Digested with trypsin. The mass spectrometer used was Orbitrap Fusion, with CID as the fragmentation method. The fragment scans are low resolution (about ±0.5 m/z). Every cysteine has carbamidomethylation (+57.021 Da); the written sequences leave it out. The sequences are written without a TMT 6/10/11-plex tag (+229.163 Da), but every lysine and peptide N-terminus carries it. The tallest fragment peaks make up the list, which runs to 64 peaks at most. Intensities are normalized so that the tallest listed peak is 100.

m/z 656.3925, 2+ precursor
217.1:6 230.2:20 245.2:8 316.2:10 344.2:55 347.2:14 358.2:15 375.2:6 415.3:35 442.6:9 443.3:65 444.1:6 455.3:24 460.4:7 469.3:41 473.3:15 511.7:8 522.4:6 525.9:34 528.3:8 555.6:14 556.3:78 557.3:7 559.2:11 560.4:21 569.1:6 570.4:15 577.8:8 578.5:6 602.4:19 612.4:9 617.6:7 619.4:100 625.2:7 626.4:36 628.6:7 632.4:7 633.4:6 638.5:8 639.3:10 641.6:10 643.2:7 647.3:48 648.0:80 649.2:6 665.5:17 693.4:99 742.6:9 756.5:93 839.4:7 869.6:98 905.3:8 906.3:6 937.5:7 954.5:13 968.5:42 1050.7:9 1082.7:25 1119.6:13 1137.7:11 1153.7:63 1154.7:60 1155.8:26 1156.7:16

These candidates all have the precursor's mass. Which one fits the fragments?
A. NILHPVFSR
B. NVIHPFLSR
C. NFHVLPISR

The answer is B.

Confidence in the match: very high
Explained peaks: 619.4 y5, 693.4 b4, 869.6 y7, 756.5 y6, 556.3 b3, 443.3 b2, 344.2 b1, 647.3 p-H2O^2, 968.5 y8, 469.3 b6^2, 415.3 a2, 525.9 b7^2, 602.4 y5-NH3, 665.5 a4, 358.2 y3-NH3, 347.2 b4^2, 1119.6 b8-H2O, 1137.7 b8, 316.2 a1, 1050.7 b7, 245.2 y2-NH3, 528.3 a3, 557.3 b3 iso1, 937.5 b6, 522.4 y4, 375.2 y3